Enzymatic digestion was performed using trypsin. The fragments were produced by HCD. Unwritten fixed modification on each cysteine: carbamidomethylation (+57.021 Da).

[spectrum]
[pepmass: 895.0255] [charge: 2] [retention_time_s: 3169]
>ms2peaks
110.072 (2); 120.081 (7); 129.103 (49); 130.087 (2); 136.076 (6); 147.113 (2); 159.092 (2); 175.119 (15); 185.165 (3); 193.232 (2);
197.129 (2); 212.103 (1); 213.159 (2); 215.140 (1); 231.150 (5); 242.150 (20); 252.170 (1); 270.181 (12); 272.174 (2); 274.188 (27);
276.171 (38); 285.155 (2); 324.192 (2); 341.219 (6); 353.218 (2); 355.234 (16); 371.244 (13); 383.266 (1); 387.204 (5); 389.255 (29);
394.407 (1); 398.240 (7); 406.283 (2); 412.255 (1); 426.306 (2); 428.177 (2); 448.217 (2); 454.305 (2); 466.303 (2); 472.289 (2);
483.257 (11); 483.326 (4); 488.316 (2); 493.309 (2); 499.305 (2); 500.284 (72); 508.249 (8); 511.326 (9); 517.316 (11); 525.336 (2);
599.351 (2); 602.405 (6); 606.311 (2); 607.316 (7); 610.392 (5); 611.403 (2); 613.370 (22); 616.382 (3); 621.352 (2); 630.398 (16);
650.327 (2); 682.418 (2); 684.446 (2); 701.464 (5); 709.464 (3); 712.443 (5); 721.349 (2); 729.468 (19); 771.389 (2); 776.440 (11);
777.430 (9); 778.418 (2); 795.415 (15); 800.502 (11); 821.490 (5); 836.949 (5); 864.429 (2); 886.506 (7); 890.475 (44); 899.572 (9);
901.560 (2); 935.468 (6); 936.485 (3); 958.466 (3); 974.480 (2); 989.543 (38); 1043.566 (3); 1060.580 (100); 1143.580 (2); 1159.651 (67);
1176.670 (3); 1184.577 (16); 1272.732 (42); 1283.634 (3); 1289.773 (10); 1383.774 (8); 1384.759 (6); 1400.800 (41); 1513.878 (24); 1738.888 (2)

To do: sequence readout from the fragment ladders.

Neutral precursor mass: 1788.036 Da, from m/z 895.0255 at charge 2+.

The y-ion series, read from the C-terminus, with a start of 19.018 (water plus a proton):
y1 175.119: +156.101 = R
y2 274.188: +99.069 = V
y4 500.284: +226.096 = possibly E + P (order not shown)
y5 613.370: +113.086 = L/I
y7 890.475: +277.105 = possibly N + Y (order not shown)
y8 989.543: +99.068 = V
y9 1060.580: +71.037 = A
y10 1159.651: +99.071 = V
y11 1272.732: +113.081 = L/I
y12 1400.800: +128.068 = Q
y13 1513.878: +113.078 = L/I
MH+ - last y ion: 275.17 = possibly F + K (order not shown)

b ions, from the N-terminus, starting at a proton (1.007):
b2 276.171: +275.164 = possibly F + K (order not shown)
b3 389.255: +113.084 = L/I
b4 517.316: +128.061 = Q
b5 630.398: +113.082 = L/I
b6 729.468: +99.070 = V
b7 800.502: +71.034 = A
b8 899.572: +99.070 = V
b10 1176.670: +277.098 = possibly N + Y (order not shown)
b11 1289.773: +113.103 = L/I

From these steps alone: [275.164]LQLVAV[277.098]L[226.096]VR. L stands for leucine or isoleucine, which have the same mass.

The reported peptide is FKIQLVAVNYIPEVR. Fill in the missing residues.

275.164: FK, 275.163 by calculation
277.098: NY, 277.106 by calculation
226.096: PE, 226.095 by calculation
Peptide mass: 1788.030 Da (calculated).

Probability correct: 99%
Identified fragments:
  120.081 imm F
  136.076 imm Y
  175.119 y1
  185.165 int LV-CO
  213.159 int LV
  242.150 int IQ
  270.181 int VAV
  274.188 y2
  276.171 b2
  285.155 int AVN
  341.219 int QLV
  355.234 int IQL
  371.244 b3-H2O
  383.266 int LVAV
  389.255 b3
  412.255 int QLVA
  448.217 int AVNY
  454.305 int IQLV
  483.257 y4-NH3
  499.305 b4-H2O
  500.284 y4
  517.316 b4
  602.405 a5
  613.370 y5
  630.398 b5
  712.443 b6-NH3
  729.468 b6
  800.502 b7
  821.490 y14++
  886.506 prec-NH3++
  890.475 y7
  899.572 b8
  989.543 y8
  1060.580 y9
  1159.651 y10
  1176.670 b10
  1272.732 y11
  1289.773 b11
  1383.774 y12-NH3
  1400.800 y12
  1513.878 y13